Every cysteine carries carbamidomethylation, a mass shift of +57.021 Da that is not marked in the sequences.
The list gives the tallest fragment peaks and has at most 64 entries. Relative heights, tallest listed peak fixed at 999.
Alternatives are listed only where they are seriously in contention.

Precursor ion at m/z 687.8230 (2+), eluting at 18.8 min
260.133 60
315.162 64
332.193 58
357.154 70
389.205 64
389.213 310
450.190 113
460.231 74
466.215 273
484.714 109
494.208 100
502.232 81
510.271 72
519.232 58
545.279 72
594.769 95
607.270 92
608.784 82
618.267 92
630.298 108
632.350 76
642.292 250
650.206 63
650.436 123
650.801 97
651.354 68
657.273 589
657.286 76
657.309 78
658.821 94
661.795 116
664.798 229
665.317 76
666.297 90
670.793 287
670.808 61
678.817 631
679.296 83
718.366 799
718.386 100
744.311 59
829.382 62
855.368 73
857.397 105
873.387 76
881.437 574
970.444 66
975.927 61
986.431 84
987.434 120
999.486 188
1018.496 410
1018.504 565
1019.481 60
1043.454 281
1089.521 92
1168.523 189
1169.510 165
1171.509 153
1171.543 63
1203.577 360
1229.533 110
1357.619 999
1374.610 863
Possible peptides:
1. GNNAHYSLEGQGK (confidence 99%)
Monoisotopic mass: 1373.6324 Da; Mass error: -0.7 ppm; Bond coverage: 10 of 12; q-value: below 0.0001
Assignments:
| m/z | ion |
|---|---|
| 718.366 | y(7) |
| 678.817 | precursor-18^2 |
| 657.273 | b(6) |
| 881.437 | y(8) |
| 1018.496 | y(9) |
| 1203.577 | y(11) |
| 389.213 | y(4) |
| 1043.454 | b(10) |
| 466.215 | a(5) |
| 1171.509 | b(11) |
| 484.714 | b(9)-18^2 |
| 857.397 | b(8) |
| 494.208 | b(5) |
| 650.801 | y(12)-17^2 |
| 1089.521 | y(10) |
| 986.431 | b(9) |
| 545.279 | y(10)^2 |
| 357.154 | b(4) |
| 315.162 | y(3)-17 |
| 744.311 | b(7) |
| 332.193 | y(3) |

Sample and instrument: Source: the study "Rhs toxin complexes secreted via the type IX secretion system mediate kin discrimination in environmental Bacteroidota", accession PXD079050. Organism: Chryseobacterium nematophagum. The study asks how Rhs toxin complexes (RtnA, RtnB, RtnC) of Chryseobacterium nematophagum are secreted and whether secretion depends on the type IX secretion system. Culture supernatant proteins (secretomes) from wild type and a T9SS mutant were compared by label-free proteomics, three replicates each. Conditions of this sample: material: culture supernatant (secreted proteins); genotype: wild type; time: overnight culture; extract: TCA precipitation. Protease used: trypsin. The peptides were measured on timsTOF HT.